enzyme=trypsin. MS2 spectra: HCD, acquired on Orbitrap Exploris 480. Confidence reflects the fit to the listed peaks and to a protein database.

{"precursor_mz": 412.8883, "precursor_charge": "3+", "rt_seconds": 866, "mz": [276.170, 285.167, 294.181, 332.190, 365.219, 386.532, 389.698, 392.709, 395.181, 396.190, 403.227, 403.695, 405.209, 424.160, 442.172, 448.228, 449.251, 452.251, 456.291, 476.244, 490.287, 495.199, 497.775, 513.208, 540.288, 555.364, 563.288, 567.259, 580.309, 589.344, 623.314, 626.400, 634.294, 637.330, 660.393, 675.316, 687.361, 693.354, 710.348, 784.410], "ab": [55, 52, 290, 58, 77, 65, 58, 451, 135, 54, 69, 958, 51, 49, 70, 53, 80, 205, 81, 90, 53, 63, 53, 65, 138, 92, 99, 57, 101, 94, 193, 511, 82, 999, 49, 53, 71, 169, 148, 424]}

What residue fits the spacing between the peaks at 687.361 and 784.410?
The observed gap, 97.049, agrees with the residue mass of proline (P), 97.053.

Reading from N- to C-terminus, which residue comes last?
The residue is lysine (K).

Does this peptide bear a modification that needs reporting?
No modification to report.

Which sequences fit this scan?
1) NQPLPFHANAK - secure, 99%

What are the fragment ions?
332.190 = y3, 392.709 = y7(2+), 403.227 = y4, 449.251 = y8(2+), 497.775 = y9(2+), 540.288 = y5, 687.361 = y6, 784.410 = y7
Apparently also in the isolation window: WGQSAFK [z=2] - 294.181 = y2, 365.219 = y3, 452.251 = y4, 580.309 = y5, 637.330 = y6